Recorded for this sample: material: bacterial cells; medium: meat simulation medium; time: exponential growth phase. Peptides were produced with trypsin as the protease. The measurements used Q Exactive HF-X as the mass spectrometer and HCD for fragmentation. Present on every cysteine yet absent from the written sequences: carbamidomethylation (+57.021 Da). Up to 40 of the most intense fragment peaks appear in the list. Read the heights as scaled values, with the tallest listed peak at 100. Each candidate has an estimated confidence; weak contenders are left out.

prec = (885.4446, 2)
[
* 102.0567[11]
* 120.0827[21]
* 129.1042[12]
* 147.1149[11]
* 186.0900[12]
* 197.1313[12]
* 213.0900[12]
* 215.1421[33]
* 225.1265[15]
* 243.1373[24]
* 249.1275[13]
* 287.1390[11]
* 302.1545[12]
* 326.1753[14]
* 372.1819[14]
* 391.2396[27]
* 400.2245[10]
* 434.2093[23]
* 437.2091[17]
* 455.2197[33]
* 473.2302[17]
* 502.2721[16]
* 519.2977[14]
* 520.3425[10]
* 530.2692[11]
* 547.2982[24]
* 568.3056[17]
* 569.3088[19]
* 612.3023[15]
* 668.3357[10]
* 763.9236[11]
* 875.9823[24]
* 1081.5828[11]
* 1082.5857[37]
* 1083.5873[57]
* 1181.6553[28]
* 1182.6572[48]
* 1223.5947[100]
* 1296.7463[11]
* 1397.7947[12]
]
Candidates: unassigned
Precursor neutral mass: 1768.875 Da